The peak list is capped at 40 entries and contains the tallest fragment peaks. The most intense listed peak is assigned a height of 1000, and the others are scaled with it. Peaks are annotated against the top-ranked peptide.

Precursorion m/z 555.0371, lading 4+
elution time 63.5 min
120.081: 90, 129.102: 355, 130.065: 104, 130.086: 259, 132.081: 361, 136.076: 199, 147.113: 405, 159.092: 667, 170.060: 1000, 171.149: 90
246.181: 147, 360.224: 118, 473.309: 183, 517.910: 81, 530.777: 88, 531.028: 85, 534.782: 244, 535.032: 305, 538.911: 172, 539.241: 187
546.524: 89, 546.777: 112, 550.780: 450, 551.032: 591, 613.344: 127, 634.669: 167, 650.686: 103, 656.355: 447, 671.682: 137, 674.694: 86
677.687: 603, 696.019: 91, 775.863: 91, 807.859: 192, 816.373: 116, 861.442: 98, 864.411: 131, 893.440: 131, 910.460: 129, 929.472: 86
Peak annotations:
| m/z | ion |
|---|---|
| 147.11 | y1 |
| 246.18 | y2 |
| 360.22 | y3 |
| 473.31 | y4 |
| 634.67 | y15+++ |
| 677.69 | y16+++ |
| 816.37 | b12++ |
| 129.10 | y1-H2O |
| 130.09 | y1-NH3 |
| 807.86 | b12-NH3++ |
| 550.78 | parent-NH3++++ |
| 136.08 | immonium Y |
| 159.09 | immonium W |
| 551.03 | parent-NH3++++ M+1 |
Peptide: WEM(ox)ARHLREYQDLLNVK
Probability: 0.90
Theoretical neutral mass: 2216.1161 Da
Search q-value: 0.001

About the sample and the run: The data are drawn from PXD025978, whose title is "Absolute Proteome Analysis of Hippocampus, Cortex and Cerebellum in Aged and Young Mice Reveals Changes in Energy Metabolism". The sample was sourced from Mus musculus. Conditions of this sample: strain: C57BL/10J; extract: SDS lysate, MED FASP LysC and trypsin digest. The protease used was trypsin. The fragmentation method was HCD, and the measurements were made on Q Exactive HF.